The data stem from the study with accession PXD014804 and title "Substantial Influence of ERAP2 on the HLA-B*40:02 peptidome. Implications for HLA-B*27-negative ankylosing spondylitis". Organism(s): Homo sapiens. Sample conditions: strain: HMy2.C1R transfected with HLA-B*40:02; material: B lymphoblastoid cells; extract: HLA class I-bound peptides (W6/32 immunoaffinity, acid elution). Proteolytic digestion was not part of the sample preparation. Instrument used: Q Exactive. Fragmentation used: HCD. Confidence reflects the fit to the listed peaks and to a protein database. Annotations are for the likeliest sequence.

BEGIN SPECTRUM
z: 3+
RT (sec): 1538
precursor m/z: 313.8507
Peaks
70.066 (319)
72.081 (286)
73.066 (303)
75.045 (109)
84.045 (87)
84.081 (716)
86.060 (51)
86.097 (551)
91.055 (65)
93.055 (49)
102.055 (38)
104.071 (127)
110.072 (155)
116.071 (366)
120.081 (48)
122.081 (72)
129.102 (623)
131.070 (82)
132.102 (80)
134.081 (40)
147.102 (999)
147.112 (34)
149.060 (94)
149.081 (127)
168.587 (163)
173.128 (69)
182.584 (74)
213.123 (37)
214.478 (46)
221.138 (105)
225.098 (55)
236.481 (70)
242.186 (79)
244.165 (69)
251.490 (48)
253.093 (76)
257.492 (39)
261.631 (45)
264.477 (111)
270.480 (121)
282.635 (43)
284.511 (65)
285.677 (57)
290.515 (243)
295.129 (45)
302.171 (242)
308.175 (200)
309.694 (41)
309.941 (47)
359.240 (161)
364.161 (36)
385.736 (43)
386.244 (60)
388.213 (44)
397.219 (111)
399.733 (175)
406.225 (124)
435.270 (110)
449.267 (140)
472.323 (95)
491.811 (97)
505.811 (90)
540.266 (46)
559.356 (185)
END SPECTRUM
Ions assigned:
- 84.081: immonium K-NH3
- 86.097: immonium L/I
- 110.072: immonium H
- 132.102: y(1)
- 182.584: b(3)-NH3 2+
- 308.175: precursor-NH3 3+
- 359.240: y(3)
- 364.161: b(3)-NH3
- 397.219: y(7)-H2O 2+
- 406.225: y(7) 2+
- 472.323: y(4)
- 559.356: y(5)
Rank 1: KDHSIRAL
Conf.: 0.99
Modified residues: none
Calculated monoisotopic mass: 938.5298 Da
Mass error: +0.5 ppm
Bonds covered: 5 of 7
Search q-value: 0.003
Measured neutral mass: 938.530 Da
Order taken from the database: D2-H3, R6-A7